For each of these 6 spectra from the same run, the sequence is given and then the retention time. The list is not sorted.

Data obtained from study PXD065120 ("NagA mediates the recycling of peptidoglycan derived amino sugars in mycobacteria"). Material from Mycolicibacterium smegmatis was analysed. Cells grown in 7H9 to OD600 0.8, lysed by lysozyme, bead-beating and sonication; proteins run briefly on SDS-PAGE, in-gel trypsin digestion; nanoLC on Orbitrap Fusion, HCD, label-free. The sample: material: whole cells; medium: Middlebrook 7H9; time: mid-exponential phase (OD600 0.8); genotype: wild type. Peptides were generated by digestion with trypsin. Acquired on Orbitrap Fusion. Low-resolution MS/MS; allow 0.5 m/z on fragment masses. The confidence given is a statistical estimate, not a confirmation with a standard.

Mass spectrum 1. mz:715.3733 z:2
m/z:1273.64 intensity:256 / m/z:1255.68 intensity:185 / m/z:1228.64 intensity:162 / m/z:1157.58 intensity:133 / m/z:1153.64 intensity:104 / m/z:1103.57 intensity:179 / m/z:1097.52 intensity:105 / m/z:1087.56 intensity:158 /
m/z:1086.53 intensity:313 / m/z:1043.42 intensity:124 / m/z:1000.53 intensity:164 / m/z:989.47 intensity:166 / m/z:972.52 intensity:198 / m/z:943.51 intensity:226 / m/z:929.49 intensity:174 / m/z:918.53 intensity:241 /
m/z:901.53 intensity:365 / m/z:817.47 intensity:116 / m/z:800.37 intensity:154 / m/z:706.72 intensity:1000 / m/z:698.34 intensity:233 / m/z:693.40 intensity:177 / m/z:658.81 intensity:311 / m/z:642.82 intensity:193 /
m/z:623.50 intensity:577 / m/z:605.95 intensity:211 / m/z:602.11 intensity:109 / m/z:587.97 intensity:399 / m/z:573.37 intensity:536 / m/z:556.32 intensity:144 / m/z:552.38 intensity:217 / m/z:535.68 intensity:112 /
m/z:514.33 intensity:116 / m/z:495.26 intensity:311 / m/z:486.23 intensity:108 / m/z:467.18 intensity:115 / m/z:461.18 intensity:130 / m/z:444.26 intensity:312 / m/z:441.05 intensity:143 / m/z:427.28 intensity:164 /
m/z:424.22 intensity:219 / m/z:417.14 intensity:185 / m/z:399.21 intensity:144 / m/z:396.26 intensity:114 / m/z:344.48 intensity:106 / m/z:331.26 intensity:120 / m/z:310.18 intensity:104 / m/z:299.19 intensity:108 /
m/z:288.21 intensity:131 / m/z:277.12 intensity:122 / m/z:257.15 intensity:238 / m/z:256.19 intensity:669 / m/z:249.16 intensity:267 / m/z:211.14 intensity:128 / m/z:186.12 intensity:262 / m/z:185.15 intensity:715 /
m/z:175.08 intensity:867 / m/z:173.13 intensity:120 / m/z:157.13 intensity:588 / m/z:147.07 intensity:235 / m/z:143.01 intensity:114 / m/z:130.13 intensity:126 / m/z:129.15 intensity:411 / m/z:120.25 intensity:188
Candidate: LAAANATEDELRR (confidence 99%)
Peak identities:
- a2 or y1-H2O, 157.13
- y1, 175.08
- b2, 185.15
- b3, 256.19
- a4, 299.19
- y2, 331.26
- b5-NH3, 424.22
- y3-NH3, 427.28
- y3, 444.26
- y8²⁺ or b6-NH3, 495.26
- y9²⁺, 552.38
- y4-NH3, 556.32
- y4, 573.37
- y10²⁺, 587.97
- y11²⁺, 623.50
- y12²⁺, 658.81
- p-H2O²⁺, 706.72
- y6-NH3, 800.37
- y6, 817.47
- y7, 918.53
- y8-NH3, 972.52
- y8, 989.47
- y9-NH3, 1086.53
- y9-NH3 iso1, 1087.56
- y9, 1103.57
- y10-NH3, 1157.58
- y11-NH3, 1228.64
- b12, 1255.68
RT (min): 28.2

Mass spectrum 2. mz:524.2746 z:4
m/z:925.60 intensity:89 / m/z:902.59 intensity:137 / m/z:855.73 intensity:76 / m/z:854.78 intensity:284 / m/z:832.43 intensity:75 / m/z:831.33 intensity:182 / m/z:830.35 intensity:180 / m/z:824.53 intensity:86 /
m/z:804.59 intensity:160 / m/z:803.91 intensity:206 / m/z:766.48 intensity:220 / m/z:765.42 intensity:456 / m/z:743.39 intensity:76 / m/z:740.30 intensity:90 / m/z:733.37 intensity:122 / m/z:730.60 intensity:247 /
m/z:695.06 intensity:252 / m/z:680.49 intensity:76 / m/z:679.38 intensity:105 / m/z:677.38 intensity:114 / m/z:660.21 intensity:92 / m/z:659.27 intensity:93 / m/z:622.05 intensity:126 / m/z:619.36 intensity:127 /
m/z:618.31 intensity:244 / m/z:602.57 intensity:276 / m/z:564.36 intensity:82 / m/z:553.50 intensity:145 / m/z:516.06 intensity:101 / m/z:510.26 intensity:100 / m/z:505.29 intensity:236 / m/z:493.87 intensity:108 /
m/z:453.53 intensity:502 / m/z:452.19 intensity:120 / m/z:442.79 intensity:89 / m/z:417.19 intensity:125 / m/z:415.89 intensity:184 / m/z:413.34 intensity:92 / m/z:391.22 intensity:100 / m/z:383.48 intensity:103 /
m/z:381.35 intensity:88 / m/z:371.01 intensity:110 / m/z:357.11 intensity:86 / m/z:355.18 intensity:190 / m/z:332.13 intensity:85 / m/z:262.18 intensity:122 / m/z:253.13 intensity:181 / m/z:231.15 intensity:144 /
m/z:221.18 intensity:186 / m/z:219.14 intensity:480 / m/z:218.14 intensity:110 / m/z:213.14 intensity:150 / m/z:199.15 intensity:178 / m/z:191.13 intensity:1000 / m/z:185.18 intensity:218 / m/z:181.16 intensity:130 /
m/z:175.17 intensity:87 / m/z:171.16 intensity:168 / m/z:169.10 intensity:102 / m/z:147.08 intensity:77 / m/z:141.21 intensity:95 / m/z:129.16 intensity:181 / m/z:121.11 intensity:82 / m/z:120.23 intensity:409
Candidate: AFAPTFAASAEKHPDVVHAK (confidence 99%)
Peak identities:
- imm F, 120.23
- y1, 147.08
- a2, 191.13
- y2, 218.14
- b2, 219.14
- a3, 262.18
- y3, 355.18
- y5, 553.50
- y12²⁺, 659.27
- y13²⁺, 695.06
- y14²⁺, 730.60
- y7, 765.42
- y7 iso1, 766.48
- y15²⁺, 803.91
- y16²⁺, 854.78
- y8, 902.59
RT (min): 34.4

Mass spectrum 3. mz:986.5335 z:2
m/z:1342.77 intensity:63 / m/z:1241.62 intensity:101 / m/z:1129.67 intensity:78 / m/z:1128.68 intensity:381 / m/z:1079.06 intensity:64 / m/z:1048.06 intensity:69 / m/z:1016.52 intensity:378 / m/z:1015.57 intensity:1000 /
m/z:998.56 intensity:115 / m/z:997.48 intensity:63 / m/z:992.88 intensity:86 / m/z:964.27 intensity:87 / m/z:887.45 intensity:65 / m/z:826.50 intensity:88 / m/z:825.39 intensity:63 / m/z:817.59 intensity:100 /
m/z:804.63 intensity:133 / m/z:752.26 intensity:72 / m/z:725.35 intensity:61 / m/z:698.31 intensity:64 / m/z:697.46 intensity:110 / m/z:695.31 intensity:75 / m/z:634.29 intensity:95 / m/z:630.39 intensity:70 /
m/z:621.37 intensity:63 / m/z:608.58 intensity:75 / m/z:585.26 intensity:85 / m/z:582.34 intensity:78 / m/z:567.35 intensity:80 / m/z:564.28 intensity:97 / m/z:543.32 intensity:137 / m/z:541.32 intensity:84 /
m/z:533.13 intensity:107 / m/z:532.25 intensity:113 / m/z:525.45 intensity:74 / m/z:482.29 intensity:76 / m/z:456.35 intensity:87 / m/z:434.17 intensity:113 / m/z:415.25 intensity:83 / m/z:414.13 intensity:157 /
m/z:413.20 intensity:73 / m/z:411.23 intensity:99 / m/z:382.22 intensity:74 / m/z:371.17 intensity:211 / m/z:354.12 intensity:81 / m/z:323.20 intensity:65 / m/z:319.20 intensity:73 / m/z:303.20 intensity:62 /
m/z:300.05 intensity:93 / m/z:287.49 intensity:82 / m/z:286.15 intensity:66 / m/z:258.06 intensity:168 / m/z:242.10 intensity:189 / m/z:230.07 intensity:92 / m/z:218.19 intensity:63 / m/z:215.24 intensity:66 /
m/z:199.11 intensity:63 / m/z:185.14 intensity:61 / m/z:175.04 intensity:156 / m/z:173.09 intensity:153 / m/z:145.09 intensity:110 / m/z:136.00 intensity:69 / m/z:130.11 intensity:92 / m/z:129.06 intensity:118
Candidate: TAIQESTLLPNGLTVDTAK (confidence 99%)
Peak identities:
- y1-H2O, 129.06
- a2, 145.09
- b2, 173.09
- y2, 218.19
- a3, 258.06
- b3, 286.15
- y3, 319.20
- b4, 414.13
- y4, 434.17
- b5, 543.32
- y12²⁺, 621.37
- b6, 630.39
- y6, 634.29
- y8, 804.63
- b8-H2O, 826.50
- y10-H2O, 997.48
- y10-NH3, 998.56
- y10, 1015.57
- y10 iso1, 1016.52
- y11, 1128.68
- y11 iso1, 1129.67
- y12, 1241.62
- y13, 1342.77
RT (min): 77.7

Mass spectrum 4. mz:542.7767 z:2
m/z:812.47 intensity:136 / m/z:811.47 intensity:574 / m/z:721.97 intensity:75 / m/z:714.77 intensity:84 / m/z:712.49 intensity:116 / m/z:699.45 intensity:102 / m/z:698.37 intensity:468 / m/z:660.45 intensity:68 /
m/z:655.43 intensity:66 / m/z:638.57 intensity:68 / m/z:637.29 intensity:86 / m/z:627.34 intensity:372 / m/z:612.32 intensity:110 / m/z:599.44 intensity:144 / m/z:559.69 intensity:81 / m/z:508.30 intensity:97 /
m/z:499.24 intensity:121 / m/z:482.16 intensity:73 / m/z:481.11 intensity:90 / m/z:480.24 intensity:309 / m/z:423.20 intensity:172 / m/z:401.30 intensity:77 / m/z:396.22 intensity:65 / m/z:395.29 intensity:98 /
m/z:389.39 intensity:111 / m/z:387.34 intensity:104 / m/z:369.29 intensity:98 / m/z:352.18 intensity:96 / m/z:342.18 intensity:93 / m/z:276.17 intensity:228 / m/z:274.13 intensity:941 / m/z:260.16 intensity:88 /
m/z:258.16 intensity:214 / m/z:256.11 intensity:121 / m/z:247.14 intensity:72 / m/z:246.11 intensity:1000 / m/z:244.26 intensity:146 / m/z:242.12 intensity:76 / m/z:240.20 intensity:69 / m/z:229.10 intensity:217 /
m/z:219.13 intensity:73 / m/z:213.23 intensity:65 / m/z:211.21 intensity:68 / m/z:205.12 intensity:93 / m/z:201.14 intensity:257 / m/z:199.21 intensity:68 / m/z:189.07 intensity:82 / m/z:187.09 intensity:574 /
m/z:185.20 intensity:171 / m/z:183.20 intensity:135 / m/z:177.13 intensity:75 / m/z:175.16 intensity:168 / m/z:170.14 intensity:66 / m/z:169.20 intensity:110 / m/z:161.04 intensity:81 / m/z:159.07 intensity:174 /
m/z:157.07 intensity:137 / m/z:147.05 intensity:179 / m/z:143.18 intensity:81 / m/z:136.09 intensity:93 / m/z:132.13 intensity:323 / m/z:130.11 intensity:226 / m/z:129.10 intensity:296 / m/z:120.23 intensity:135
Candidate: SWLAFGFEK (confidence 99%)
Peak identities:
- imm F, 120.23
- y1-H2O, 129.10
- y1, 147.05
- imm W, 159.07
- a2, 246.11
- b2-H2O, 256.11
- y2-H2O, 258.16
- b2, 274.13
- y2, 276.17
- b3-H2O, 369.29
- b3, 387.34
- y3, 423.20
- y4, 480.24
- y4 iso1, 481.11
- y8²⁺, 499.24
- y5, 627.34
- y6, 698.37
- y6 iso1, 699.45
- y7, 811.47
- y7 iso1, 812.47
RT (min): 86.9

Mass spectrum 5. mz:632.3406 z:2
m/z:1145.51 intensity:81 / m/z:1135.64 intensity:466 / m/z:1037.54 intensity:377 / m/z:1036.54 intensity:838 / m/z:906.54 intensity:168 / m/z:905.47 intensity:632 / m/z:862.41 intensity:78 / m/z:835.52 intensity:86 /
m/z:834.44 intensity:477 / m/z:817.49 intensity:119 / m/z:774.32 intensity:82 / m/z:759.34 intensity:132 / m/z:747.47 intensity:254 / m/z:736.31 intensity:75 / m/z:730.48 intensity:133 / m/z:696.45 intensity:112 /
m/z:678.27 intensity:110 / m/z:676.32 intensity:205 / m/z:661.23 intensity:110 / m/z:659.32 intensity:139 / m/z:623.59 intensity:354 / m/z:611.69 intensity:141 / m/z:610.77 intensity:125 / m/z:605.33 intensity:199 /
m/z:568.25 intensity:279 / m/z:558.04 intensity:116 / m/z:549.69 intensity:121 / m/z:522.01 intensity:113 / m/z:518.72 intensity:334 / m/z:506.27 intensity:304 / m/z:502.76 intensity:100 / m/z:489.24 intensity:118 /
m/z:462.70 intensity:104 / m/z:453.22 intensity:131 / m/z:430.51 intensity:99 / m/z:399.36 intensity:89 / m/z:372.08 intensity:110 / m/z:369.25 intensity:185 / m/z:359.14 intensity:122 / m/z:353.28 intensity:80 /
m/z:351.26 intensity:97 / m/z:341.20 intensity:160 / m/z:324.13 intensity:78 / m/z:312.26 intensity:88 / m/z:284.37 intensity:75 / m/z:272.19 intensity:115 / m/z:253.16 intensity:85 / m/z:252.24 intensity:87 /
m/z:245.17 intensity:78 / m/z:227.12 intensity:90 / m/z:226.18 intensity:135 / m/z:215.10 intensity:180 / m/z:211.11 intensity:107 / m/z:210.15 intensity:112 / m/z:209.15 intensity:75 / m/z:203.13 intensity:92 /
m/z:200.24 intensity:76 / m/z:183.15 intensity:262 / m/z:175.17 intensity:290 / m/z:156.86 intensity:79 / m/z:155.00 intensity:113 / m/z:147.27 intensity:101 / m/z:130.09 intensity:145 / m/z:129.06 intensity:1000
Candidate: KVMASAAVHGHR (confidence 99%)
Peak identities:
- y1, 175.17
- a2, 200.24
- b2-H2O, 210.15
- y2, 312.26
- b3-H2O, 341.20
- y3-H2O, 351.26
- b3, 359.14
- y3, 369.25
- y9²⁺, 453.22
- y4-NH3 or a5, 489.24
- y4, 506.27
- y10²⁺, 518.72
- y5, 605.33
- p-H2O²⁺, 623.59
- b7, 659.32
- y6, 676.32
- a8 or y7-NH3, 730.48
- y7, 747.47
- y8, 834.44
- y8 iso1, 835.52
- y9, 905.47
- y9 iso1, 906.54
- y10, 1036.54
- y10 iso1, 1037.54
- y11, 1135.64
RT (min): 19.7

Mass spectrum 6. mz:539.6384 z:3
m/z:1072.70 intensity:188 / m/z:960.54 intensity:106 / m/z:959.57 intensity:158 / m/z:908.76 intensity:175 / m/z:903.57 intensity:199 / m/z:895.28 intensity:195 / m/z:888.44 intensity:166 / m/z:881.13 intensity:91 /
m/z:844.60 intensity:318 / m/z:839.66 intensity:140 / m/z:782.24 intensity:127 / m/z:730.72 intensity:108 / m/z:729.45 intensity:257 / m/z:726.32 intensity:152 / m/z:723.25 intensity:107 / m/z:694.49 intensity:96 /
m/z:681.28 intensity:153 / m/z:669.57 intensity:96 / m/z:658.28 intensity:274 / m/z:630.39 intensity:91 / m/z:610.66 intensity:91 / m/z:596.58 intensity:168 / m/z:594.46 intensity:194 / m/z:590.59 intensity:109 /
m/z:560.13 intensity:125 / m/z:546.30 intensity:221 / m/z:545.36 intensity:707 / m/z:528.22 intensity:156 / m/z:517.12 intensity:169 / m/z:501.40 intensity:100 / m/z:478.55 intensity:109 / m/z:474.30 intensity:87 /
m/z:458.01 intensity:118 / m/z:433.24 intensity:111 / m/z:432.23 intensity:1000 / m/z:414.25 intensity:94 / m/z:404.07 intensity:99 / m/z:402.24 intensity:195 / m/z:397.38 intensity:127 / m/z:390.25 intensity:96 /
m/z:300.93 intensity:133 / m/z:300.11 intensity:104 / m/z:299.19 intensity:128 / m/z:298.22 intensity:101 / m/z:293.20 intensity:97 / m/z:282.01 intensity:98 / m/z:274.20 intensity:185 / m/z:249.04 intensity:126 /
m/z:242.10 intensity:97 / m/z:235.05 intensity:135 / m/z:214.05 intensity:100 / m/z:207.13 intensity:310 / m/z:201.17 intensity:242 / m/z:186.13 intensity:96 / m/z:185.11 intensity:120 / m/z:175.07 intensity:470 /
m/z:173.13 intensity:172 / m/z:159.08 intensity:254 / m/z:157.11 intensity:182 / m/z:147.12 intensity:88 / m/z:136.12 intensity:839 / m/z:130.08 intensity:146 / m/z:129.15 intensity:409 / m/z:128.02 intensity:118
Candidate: AKLGPEYEALIGTVR (confidence 98%)
Peak identities:
- imm Y, 136.12
- y1-H2O or b3²⁺, 157.11
- y1, 175.07
- y2, 274.20
- y4-H2O, 414.25
- y4, 432.23
- y4 iso1, 433.24
- y5, 545.36
- y5 iso1, 546.30
- y6, 658.28
- y7, 729.45
- b8, 888.44
- b9, 959.57
- b9 iso1, 960.54
- b10, 1072.70
RT (min): 62.1